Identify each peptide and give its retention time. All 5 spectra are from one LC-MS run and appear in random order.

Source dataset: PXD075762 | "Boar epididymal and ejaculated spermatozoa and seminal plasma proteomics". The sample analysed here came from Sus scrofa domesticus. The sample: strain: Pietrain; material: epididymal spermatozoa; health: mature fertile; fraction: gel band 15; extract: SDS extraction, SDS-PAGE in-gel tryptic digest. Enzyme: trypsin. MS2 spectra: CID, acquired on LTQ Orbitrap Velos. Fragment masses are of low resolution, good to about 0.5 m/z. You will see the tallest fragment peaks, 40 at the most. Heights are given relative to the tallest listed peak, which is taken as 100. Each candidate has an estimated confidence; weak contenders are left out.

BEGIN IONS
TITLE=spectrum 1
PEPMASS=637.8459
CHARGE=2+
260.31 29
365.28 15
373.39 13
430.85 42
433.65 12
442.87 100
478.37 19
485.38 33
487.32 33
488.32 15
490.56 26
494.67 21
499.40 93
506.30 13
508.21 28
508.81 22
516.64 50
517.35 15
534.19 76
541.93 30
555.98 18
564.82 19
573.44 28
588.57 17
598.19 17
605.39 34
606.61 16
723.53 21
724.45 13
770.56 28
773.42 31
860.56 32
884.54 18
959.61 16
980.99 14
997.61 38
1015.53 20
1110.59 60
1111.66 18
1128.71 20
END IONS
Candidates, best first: {"ELGDHVHNLIK": 0.99}
What each peak is: y2 at 260.31, y3 at 373.39, y7 2+ at 430.85, y4 at 487.32, y4 13C at 488.32, y9 2+ at 516.64, b5-H2O at 534.19, y10 2+ at 573.44, y6 at 723.53, y6 13C at 724.45, y7 at 860.56, b8-H2O at 884.54, b9-H2O at 997.61, b9 at 1015.53, b10-H2O at 1110.59, b10 or y10-NH3 at 1128.71
Eluted at 29.8 min

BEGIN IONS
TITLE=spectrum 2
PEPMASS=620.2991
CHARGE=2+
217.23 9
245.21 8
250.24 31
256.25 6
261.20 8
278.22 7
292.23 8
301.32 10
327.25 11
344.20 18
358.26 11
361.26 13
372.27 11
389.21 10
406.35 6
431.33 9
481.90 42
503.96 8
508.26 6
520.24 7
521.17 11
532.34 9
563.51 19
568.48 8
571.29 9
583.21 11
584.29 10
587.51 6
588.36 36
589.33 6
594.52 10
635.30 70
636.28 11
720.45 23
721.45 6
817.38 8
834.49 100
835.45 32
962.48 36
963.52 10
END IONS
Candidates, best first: {"NYKNDPFWR": 0.99}
What each peak is: a2 at 250.24, b2-NH3 at 261.20, b2 at 278.22, y2-NH3 at 344.20, y2 at 361.26, b3-NH3 at 389.21, b3 at 406.35, y7 2+ at 481.90, y3 at 508.26, b4 at 520.24, y8 2+ at 563.51, y4-NH3 at 588.36, y4-NH3 13C at 589.33, b5 at 635.30, b5 13C at 636.28, y5 at 720.45, y5 13C at 721.45, y6-NH3 at 817.38, y6 at 834.49, y6 13C at 835.45, y7 at 962.48, y7 13C at 963.52
Eluted at 36.3 min

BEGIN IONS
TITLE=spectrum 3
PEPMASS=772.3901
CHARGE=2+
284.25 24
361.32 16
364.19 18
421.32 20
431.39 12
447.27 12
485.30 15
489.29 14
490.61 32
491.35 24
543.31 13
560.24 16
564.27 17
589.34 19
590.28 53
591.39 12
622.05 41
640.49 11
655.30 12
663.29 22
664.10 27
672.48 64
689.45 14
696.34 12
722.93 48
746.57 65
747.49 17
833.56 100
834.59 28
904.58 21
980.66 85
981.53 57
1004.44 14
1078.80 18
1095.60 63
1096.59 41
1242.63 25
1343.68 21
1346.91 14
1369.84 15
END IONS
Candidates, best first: {"VTTFDFSGVTKADR": 0.99}
What each peak is: b3-H2O at 284.25, y3 at 361.32, a4 at 421.32, b4-H2O at 431.39, y4 at 489.29, y9 2+ at 490.61, b5 at 564.27, y5 at 590.28, y5 13C at 591.39, y11 2+ at 622.05, y12 2+ at 672.48, y6 at 689.45, y13 2+ at 722.93, y7 at 746.57, y7 13C at 747.49, y8 at 833.56, y8 13C at 834.59, y9 at 980.66, y9 13C at 981.53, y10 at 1095.60, y10 13C at 1096.59, y11 at 1242.63, y12 at 1343.68, b13 at 1369.84
Eluted at 47.6 min

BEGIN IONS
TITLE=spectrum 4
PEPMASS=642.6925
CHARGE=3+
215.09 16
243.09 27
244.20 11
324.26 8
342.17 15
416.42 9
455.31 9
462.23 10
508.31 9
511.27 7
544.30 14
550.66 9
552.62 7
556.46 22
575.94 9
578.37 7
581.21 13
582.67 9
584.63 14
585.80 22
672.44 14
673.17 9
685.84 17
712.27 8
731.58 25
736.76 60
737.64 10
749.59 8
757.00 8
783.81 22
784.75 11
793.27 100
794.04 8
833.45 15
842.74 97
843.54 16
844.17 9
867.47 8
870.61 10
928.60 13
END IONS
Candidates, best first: {"LEVLTAEKEQLQQQLR": 0.99}
What each peak is: a2 at 215.09, b2 at 243.09, b3-H2O at 324.26, b3 at 342.17, b4 at 455.31, y4 at 544.30, y9 2+ at 585.80, y5 at 672.44, y11 2+ at 685.84, y12 2+ at 736.76, y13 2+ at 793.27, y14-H2O 2+ at 833.45, y14 2+ at 842.74
Eluted at 51.5 min

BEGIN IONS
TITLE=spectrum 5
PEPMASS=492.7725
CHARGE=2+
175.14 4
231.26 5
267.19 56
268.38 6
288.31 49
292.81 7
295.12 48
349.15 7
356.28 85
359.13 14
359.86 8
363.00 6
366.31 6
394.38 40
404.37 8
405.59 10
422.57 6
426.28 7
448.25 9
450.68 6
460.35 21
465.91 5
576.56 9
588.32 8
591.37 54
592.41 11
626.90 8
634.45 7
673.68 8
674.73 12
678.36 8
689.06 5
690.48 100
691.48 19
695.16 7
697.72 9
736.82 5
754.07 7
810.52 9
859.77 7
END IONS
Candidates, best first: {"FFVMTALR": 0.99}
What each peak is: y1 at 175.14, a2 at 267.19, y2 at 288.31, b2 at 295.12, y3 at 359.13, a3 at 366.31, b3 at 394.38, y4 at 460.35, y5 at 591.37, y5 13C at 592.41, y6 at 690.48, y6 13C at 691.48, b7 at 810.52
Eluted at 61.5 min